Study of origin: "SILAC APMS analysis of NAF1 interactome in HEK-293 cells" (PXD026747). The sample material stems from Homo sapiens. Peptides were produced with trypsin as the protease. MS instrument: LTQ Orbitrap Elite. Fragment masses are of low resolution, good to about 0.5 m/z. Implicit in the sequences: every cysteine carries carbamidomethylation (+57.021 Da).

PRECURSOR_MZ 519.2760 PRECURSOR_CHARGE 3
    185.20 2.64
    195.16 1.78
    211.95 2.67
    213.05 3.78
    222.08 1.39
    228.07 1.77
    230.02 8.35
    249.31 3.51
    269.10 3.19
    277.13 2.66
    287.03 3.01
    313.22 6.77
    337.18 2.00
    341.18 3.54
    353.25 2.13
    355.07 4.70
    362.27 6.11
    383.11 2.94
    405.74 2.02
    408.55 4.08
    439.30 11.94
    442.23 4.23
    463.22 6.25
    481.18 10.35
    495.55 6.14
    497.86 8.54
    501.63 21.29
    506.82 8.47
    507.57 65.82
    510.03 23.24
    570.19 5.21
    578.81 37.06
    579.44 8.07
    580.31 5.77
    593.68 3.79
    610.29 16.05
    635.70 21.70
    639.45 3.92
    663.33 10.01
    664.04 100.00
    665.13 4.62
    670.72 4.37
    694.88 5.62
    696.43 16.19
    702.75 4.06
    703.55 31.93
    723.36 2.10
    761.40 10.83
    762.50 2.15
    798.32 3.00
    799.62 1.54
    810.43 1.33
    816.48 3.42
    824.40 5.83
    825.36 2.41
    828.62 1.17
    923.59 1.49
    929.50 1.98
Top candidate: DNGIR(+6.02)PSSLEQMAK(+4.03)
Confidence in the match: 99%
Next best: n/a
Theoretical neutral mass: 1554.8069 Da
Mass error: -0.5 ppm
Matched intensity: 49%
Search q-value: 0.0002
From protein: Trifunctional enzyme subunit beta, mitochondrial (HADHB, P55084)
Protein positions: 278-291
Species: Homo sapiens
Fragment matches: {"b2-H2O": 211.95, "b2-NH3": 213.05, "b2": 230.02, "b3-H2O": 269.10, "b3": 287.03, "y3": 353.25, "y6 2+": 362.27, "b4-NH3": 383.11, "y7 2+": 405.74, "y4-H2O": 463.22, "y4": 481.18, "y9 2+": 497.86, "y10 2+": 578.81, "y5": 610.29, "y11 2+": 635.70, "y12 2+": 664.04, "b13 2+": 703.55, "y6": 723.36, "y7": 810.43}